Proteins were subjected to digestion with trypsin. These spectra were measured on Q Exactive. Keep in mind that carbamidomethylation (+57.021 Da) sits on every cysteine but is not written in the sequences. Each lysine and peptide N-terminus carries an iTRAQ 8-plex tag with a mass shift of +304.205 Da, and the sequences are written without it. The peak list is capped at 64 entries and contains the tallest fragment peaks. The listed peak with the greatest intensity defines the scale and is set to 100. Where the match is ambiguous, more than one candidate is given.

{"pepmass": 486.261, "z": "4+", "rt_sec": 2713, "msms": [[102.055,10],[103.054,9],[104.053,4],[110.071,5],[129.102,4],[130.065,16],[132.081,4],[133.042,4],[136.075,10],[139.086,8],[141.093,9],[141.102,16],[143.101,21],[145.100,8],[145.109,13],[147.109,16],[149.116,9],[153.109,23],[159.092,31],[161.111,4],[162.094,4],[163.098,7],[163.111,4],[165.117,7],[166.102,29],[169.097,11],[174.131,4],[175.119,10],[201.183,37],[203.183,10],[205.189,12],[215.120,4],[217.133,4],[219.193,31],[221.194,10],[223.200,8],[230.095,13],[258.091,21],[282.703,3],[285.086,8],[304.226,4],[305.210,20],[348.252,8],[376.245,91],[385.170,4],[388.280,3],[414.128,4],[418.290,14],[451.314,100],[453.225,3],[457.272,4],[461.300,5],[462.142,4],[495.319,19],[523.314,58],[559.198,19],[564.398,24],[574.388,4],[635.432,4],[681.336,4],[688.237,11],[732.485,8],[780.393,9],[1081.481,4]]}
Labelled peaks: 451.314 (y1+), 564.398 (y2+), 282.703 (y2++), 635.432 (y3+), 732.485 (y4+), 376.245 (b1+), 523.314 (b2+), 780.393 (b4+), 348.252 (a1+), 495.319 (a2+), 141.102 (internal PA-CO), 169.097 (internal PA), 462.142 (internal CWD), 688.237 (internal PCWDE), 102.055 (imm(E)), 133.042 (imm(C(cam))), 159.092 (imm(W)), 305.210 (tag ion)
Potential peptides: {"AFPCWDEPAIK": 0.99}
PTMs: only the fixed ones | Chemical formula: C76[13C]14H136N20[15N]2O23S | Calculated monoisotopic mass: 1941.0280 Da | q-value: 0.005 | Measured neutral mass: 1941.015 Da